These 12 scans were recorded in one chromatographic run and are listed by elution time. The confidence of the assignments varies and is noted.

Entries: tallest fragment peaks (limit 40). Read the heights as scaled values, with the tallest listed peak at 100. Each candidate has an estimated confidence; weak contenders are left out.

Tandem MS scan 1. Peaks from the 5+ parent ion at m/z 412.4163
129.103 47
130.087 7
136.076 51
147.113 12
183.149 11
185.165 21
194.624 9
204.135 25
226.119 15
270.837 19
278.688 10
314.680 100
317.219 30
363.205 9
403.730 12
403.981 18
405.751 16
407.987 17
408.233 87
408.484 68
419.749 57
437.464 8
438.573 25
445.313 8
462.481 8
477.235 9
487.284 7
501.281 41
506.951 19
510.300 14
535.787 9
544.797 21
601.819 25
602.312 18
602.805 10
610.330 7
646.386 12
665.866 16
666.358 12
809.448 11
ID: no peptide assigned

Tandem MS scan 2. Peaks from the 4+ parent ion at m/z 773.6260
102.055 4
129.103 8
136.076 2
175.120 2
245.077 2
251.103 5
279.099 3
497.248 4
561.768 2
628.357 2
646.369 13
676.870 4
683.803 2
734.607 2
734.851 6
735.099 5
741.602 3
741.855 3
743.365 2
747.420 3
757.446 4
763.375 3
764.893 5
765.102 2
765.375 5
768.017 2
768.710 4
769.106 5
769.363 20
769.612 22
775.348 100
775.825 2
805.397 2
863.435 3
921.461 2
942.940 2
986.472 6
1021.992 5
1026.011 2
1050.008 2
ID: ERQQHGEKEEDEGEQPRPFP[+15.9949]FPRPR
ID confidence: 5%
Next best: ERQQHGEKEEDEGEQPRPFPFP[+15.9949]RPR (prob. 5%); ERQQHGEKEEDEGEQPRPFPFPRP[+15.9949]R (prob. 5%); ERQQHGEKEEDEGEQP[+15.9949]RPFPFPRPR (prob. 5%)
The fragments leave the site open.
Annotation (first sequence):
102.055 4 a1+
129.103 8 unknown
136.076 2 unknown
175.120 2 y1+
245.077 2 unknown
251.103 5 unknown
279.099 3 unknown
497.248 4 b8++
561.768 2 b9++
628.357 2 unknown
646.369 13 unknown
676.870 4 unknown
683.803 2 b11++
734.607 2 unknown
734.851 6 unknown
735.099 5 unknown
741.602 3 unknown
741.855 3 unknown
743.365 2 unknown
747.420 3 unknown
757.446 4 unknown
763.375 3 unknown
764.893 5 unknown
765.102 2 unknown
765.375 5 unknown
768.017 2 unknown
768.710 4 unknown
769.106 5 unknown
769.363 20 precursor-NH3++++
769.612 22 precursor-NH3++++ iso1
775.348 100 unknown
775.825 2 unknown
805.397 2 unknown
863.435 3 unknown
921.461 2 unknown
942.940 2 unknown
986.472 6 unknown
1021.992 5 unknown
1026.011 2 unknown
1050.008 2 y17++

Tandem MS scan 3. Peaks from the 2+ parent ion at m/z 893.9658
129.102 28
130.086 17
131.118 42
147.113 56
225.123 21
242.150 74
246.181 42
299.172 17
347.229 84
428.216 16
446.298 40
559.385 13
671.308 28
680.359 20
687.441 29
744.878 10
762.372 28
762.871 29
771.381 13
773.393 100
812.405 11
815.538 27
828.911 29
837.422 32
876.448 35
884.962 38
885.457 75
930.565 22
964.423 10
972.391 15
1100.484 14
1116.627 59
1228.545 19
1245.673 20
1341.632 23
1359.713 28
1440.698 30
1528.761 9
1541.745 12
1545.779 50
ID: LQGENEGEDKGAIVTVK
ID confidence: 99%
Next best: none
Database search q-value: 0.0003
Specificity: one end was not made by the enzyme
Annotation:
129.102 28 y1-H2O+
130.086 17 y1-NH3+
131.118 42 unknown
147.113 56 y1+
225.123 21 b2-NH3+
242.150 74 b2+
246.181 42 y2+
299.172 17 b3+
347.229 84 y3+
428.216 16 b4+
446.298 40 y4+
559.385 13 y5+
671.308 28 unknown
680.359 20 y13++
687.441 29 y7+
744.878 10 y14++
762.372 28 b15-H2O++
762.871 29 b15-H2O++ iso1
771.381 13 b15++
773.393 100 y15++
812.405 11 b16-NH3++
815.538 27 y8+
828.911 29 y16-NH3++
837.422 32 y16++
876.448 35 unknown
884.962 38 precursor-H2O++
885.457 75 precursor-NH3++
930.565 22 y9+
964.423 10 unknown
972.391 15 b9+
1100.484 14 b10+
1116.627 59 y11+
1228.545 19 b12+
1245.673 20 y12+
1341.632 23 b13+
1359.713 28 y13+
1440.698 30 b14+
1528.761 9 y15-NH3+
1541.745 12 b15+
1545.779 50 y15+

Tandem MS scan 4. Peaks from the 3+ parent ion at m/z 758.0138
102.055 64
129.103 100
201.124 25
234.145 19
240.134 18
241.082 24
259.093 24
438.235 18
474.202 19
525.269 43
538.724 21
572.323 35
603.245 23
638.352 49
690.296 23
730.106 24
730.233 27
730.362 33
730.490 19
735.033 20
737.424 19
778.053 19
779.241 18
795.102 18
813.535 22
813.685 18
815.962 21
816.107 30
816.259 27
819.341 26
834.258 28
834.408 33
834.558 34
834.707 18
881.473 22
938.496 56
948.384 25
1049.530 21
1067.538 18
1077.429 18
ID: QGQHQQEEE[-18.0106]EEGGSVLSGFSK
ID confidence: 30%
Next best: QGQHQQEEEE[-18.0106]EGGSVLSGFSK (prob. 25%); QGQHQQEE[-18.0106]EEEGGSVLSGFSK (prob. 25%); QGQHQQE[-18.0106]EEEEGGSVLSGFSK (prob. 5%)
The fragments leave the site open.
Annotation (first sequence):
102.055 64 imm(E)
129.103 100 y1-H2O+
201.124 25 unknown
234.145 19 y2+
240.134 18 unknown
241.082 24 unknown
259.093 24 unknown
438.235 18 y4+
474.202 19 b8-H2O++
525.269 43 y5+
538.724 21 b9++
572.323 35 unknown
603.245 23 b10++
638.352 49 y6+
690.296 23 b6-NH3+
730.106 24 unknown
730.233 27 unknown
730.362 33 unknown
730.490 19 unknown
735.033 20 unknown
737.424 19 y7+
778.053 19 unknown
779.241 18 unknown
795.102 18 unknown
813.535 22 unknown
813.685 18 unknown
815.962 21 unknown
816.107 30 unknown
816.259 27 unknown
819.341 26 b7-NH3+
834.258 28 unknown
834.408 33 unknown
834.558 34 unknown
834.707 18 unknown
881.473 22 y9+
938.496 56 y10+
948.384 25 b8-NH3+
1049.530 21 y11-H2O+
1067.538 18 y11+
1077.429 18 unknown

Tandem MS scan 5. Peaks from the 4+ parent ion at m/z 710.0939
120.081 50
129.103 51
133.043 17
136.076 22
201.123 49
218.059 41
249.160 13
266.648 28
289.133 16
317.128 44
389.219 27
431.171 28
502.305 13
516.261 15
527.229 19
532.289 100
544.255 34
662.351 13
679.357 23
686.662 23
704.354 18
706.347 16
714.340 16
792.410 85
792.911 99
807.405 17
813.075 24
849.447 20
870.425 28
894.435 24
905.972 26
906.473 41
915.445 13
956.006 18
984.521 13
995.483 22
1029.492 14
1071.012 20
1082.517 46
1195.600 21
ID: DLGDPDKGENHARPVLGGNDTFPYPR
ID confidence: 60%
Next best: none
Annotation:
120.081 50 imm(F)
129.103 51 unknown
133.043 17 unknown
136.076 22 imm(Y)
201.123 49 a2+
218.059 41 unknown
249.160 13 unknown
266.648 28 y4++
289.133 16 unknown
317.128 44 unknown
389.219 27 unknown
431.171 28 unknown
502.305 13 unknown
516.261 15 unknown
527.229 19 unknown
532.289 100 y4+
544.255 34 unknown
662.351 13 unknown
679.357 23 y5+
686.662 23 b20+++
704.354 18 unknown
706.347 16 unknown
714.340 16 unknown
792.410 85 unknown
792.911 99 unknown
807.405 17 unknown
813.075 24 y22+++
849.447 20 unknown
870.425 28 y24+++
894.435 24 unknown
905.972 26 unknown
906.473 41 unknown
915.445 13 unknown
956.006 18 unknown
984.521 13 unknown
995.483 22 unknown
1029.492 14 b20++
1071.012 20 b21-H2O++
1082.517 46 unknown
1195.600 21 unknown

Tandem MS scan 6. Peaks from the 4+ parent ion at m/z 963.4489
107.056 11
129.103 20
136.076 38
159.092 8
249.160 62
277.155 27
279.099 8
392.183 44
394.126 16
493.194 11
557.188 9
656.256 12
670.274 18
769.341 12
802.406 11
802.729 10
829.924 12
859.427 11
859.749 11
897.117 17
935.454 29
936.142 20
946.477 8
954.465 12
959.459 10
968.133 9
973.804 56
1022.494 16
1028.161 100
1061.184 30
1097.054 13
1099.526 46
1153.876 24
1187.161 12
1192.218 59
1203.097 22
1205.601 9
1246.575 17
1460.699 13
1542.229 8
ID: IYDYDVYNDLGN[+0.9840]PDHGENFARPILGGSSTHPYPR
ID confidence: 40%
Next best: IYDYDVYN[+0.9840]DLGNPDHGENFARPILGGSSTHPYPR (prob. 35%); IYDYDVYNDLGNPDHGENFARPILGGSSTHPYPR isolated at M+1 (prob. 10%)
Annotation (first sequence):
107.056 11 unknown
129.103 20 unknown
136.076 38 imm(Y)
159.092 8 unknown
249.160 62 a2+
277.155 27 b2+
279.099 8 int(YD)
392.183 44 b3+
394.126 16 int(DYD)
493.194 11 int(DYDV)
557.188 9 int(YDYD)
656.256 12 unknown
670.274 18 b5+
769.341 12 b6+
802.406 11 y22+++
802.729 10 unknown
829.924 12 unknown
859.427 11 unknown
859.749 11 y24+++
897.117 17 unknown
935.454 29 unknown
936.142 20 unknown
946.477 8 unknown
954.465 12 unknown
959.459 10 unknown
968.133 9 unknown
973.804 56 y27+++
1022.494 16 unknown
1028.161 100 y28+++
1061.184 30 y29+++
1097.054 13 y20++
1099.526 46 y30+++
1153.876 24 y31+++
1187.161 12 unknown
1192.218 59 y32+++
1203.097 22 y22++
1205.601 9 unknown
1246.575 17 y33+++
1460.699 13 unknown
1542.229 8 unknown

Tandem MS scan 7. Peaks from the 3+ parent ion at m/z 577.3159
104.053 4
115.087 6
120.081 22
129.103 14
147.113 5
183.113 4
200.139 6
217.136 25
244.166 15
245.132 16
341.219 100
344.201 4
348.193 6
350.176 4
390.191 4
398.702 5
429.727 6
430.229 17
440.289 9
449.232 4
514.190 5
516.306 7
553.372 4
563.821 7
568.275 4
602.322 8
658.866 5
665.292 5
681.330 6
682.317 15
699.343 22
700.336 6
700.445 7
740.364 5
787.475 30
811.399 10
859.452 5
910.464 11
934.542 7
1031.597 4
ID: QVKN[+0.9840]NNPFSFLVPPK
ID confidence: 40%
Next best: QVKNN[+0.9840]NPFSFLVPPK (prob. 30%); Q[+0.9840]VKNNNPFSFLVPPK (prob. 20%)
The fragments leave the site open.
Annotation (first sequence):
104.053 4 unknown
115.087 6 unknown
120.081 22 imm(F)
129.103 14 y1-H2O+
147.113 5 y1+
183.113 4 unknown
200.139 6 a2+
217.136 25 unknown
244.166 15 y2+
245.132 16 unknown
341.219 100 y3+
344.201 4 unknown
348.193 6 int(SFL)
350.176 4 b6++
390.191 4 b7-NH3++
398.702 5 b7++
429.727 6 unknown
430.229 17 unknown
440.289 9 y4+
449.232 4 unknown
514.190 5 unknown
516.306 7 y9++
553.372 4 y5+
563.821 7 unknown
568.275 4 b5-NH3+
602.322 8 unknown
658.866 5 unknown
665.292 5 unknown
681.330 6 b6-H2O+
682.317 15 b6-NH3+
699.343 22 b6+
700.336 6 unknown
700.445 7 y6+
740.364 5 unknown
787.475 30 y7+
811.399 10 unknown
859.452 5 unknown
910.464 11 unknown
934.542 7 y8+
1031.597 4 y9+

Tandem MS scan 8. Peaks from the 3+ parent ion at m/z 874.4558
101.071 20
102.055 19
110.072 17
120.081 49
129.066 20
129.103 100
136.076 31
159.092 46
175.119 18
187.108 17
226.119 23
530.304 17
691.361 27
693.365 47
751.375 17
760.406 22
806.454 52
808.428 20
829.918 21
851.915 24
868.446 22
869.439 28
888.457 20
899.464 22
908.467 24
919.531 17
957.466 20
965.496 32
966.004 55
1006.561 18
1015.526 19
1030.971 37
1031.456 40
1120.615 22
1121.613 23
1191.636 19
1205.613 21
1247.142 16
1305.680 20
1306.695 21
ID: KNAMFVPHYN[+0.9840]LNANSIIYALNGR
ID confidence: 45%
Next best: KNAMFVPHYNLN[+0.9840]ANSIIYALNGR (prob. 45%)
The fragments leave the site open.
Annotation (first sequence):
101.071 20 unknown
102.055 19 unknown
110.072 17 imm(H)
120.081 49 imm(F)
129.066 20 unknown
129.103 100 unknown
136.076 31 imm(Y)
159.092 46 unknown
175.119 18 y1+
187.108 17 unknown
226.119 23 b2-NH3+
530.304 17 y5+
691.361 27 b6+
693.365 47 y6+
751.375 17 b13++
760.406 22 unknown
806.454 52 y7+
808.428 20 unknown
829.918 21 unknown
851.915 24 b15++
868.446 22 precursor-H2O+++
869.439 28 unknown
888.457 20 unknown
899.464 22 unknown
908.467 24 y16-H2O++
919.531 17 y8+
957.466 20 y17-NH3++
965.496 32 unknown
966.004 55 y17++
1006.561 18 y9+
1015.526 19 y18++
1030.971 37 unknown
1031.456 40 unknown
1120.615 22 y10+
1121.613 23 y10+ iso1
1191.636 19 y11+
1205.613 21 unknown
1247.142 16 y22++
1305.680 20 y12+
1306.695 21 unknown

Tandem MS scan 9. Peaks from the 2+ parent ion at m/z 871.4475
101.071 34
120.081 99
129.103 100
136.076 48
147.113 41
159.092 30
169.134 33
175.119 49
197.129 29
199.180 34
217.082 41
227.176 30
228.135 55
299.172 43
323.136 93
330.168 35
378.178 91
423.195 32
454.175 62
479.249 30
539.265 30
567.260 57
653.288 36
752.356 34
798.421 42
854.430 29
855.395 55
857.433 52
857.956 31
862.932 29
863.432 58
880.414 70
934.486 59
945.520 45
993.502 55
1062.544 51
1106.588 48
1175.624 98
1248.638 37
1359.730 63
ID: QPN[-17.0265]MILQGDAIVTSSGK
ID confidence: 25%
Next best: Q[-17.0265]PNMILQGDAIVTSSGK (prob. 10%)
The fragments leave the site open.
Annotation (first sequence):
101.071 34 a1+
120.081 99 unknown
129.103 100 y1-H2O+
136.076 48 unknown
147.113 41 y1+
159.092 30 unknown
169.134 33 unknown
175.119 49 unknown
197.129 29 unknown
199.180 34 unknown
217.082 41 unknown
227.176 30 unknown
228.135 55 unknown
299.172 43 int(LQG)
323.136 93 b3+
330.168 35 unknown
378.178 91 unknown
423.195 32 unknown
454.175 62 b4+
479.249 30 y5+
539.265 30 a5+
567.260 57 b5+
653.288 36 unknown
752.356 34 unknown
798.421 42 unknown
854.430 29 unknown
855.395 55 unknown
857.433 52 unknown
857.956 31 unknown
862.932 29 precursor-NH3++
863.432 58 precursor-NH3++ iso1
880.414 70 unknown
934.486 59 y10+
945.520 45 unknown
993.502 55 unknown
1062.544 51 y11+
1106.588 48 unknown
1175.624 98 y12+
1248.638 37 unknown
1359.730 63 unknown

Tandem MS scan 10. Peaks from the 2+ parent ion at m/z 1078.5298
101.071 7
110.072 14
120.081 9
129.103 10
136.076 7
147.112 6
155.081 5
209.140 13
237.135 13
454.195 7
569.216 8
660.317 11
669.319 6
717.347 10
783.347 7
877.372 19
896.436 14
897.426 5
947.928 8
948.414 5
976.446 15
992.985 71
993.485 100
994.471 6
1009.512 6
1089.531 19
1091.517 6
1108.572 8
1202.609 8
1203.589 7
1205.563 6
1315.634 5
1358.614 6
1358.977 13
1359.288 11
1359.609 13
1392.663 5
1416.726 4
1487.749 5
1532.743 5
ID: GLPGPSDDTLILVC[+57.0215]GPPGMMK isolated at M+1
ID confidence: 90%
Next best: none
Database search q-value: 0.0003
Annotation:
101.071 7 unknown
110.072 14 unknown
120.081 9 unknown
129.103 10 y1-H2O+
136.076 7 unknown
147.112 6 y1+
155.081 5 unknown
209.140 13 unknown
237.135 13 unknown
454.195 7 int(PGPSD)
569.216 8 unknown
660.317 11 y6+
669.319 6 unknown
717.347 10 y7+
783.347 7 unknown
877.372 19 y8+
896.436 14 unknown
897.426 5 unknown
947.928 8 unknown
948.414 5 unknown
976.446 15 y9+
992.985 71 y19++
993.485 100 y19++ iso1
994.471 6 unknown
1009.512 6 unknown
1089.531 19 y10+
1091.517 6 unknown
1108.572 8 unknown
1202.609 8 y11+
1203.589 7 unknown
1205.563 6 unknown
1315.634 5 unknown
1358.614 6 unknown
1358.977 13 unknown
1359.288 11 unknown
1359.609 13 unknown
1392.663 5 unknown
1416.726 4 y13+
1487.749 5 unknown
1532.743 5 unknown

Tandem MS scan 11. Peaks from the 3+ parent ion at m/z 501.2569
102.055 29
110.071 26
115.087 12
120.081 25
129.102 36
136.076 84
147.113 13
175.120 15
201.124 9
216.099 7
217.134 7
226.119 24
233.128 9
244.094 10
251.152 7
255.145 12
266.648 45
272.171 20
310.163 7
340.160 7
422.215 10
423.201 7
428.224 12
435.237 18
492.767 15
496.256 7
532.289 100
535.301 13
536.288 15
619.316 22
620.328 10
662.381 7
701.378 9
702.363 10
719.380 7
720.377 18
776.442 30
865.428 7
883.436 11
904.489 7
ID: N[+0.9840]GLHLPSYSPYPR
ID confidence: 95%
Next best: none
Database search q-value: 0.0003
Annotation:
102.055 29 unknown
110.071 26 imm(H)
115.087 12 unknown
120.081 25 unknown
129.102 36 unknown
136.076 84 imm(Y)
147.113 13 unknown
175.120 15 y1+
201.124 9 unknown
216.099 7 unknown
217.134 7 unknown
226.119 24 unknown
233.128 9 unknown
244.094 10 unknown
251.152 7 int(LH)
255.145 12 y2-NH3+
266.648 45 y4++
272.171 20 y2+
310.163 7 y5++
340.160 7 unknown
422.215 10 unknown
423.201 7 b4+
428.224 12 unknown
435.237 18 y3+
492.767 15 unknown
496.256 7 unknown
532.289 100 y4+
535.301 13 unknown
536.288 15 b5+
619.316 22 y5+
620.328 10 unknown
662.381 7 unknown
701.378 9 unknown
702.363 10 b7-H2O+
719.380 7 unknown
720.377 18 b7+
776.442 30 unknown
865.428 7 b8-H2O+
883.436 11 b8+
904.489 7 unknown

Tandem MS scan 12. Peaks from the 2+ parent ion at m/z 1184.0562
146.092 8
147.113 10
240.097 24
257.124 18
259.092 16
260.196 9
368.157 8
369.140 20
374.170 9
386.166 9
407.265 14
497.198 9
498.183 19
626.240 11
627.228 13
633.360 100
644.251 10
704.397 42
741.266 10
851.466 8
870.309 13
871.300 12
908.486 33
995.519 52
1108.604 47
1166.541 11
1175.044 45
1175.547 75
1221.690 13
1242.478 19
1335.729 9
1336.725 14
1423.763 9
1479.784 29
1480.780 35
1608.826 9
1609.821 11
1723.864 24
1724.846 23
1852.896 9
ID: QQEEEN[+0.9840]EGSNILSGFAPEFLK
ID confidence: 90%
Next best: none
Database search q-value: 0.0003
Annotation:
146.092 8 unknown
147.113 10 y1+
240.097 24 b2-NH3+
257.124 18 b2+
259.092 16 int(EE)
260.196 9 y2+
368.157 8 b3-H2O+
369.140 20 b3-NH3+
374.170 9 int(PEF)
386.166 9 b3+
407.265 14 y3+
497.198 9 b4-H2O+
498.183 19 b4-NH3+
626.240 11 b5-H2O+
627.228 13 b5-NH3+
633.360 100 y5+
644.251 10 b5+
704.397 42 y6+
741.266 10 b6-H2O+
851.466 8 y7+
870.309 13 b7-H2O+
871.300 12 b7-NH3+
908.486 33 y8+
995.519 52 y9+
1108.604 47 y10+
1166.541 11 unknown
1175.044 45 precursor-H2O++
1175.547 75 precursor-NH3++
1221.690 13 y11+
1242.478 19 b11-NH3+
1335.729 9 y12+
1336.725 14 y12+ iso1
1423.763 9 unknown
1479.784 29 y14+
1480.780 35 y14+ iso1
1608.826 9 y15+
1609.821 11 y15+ iso1
1723.864 24 y16+
1724.846 23 unknown
1852.896 9 y17+

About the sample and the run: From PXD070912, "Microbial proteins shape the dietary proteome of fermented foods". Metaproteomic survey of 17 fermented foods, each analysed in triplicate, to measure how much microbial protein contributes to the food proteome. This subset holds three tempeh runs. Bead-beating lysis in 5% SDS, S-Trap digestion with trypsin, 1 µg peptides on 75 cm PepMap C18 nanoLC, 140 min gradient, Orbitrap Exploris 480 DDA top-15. The digest was prepared with trypsin. Instrument: Orbitrap Exploris 480, HCD.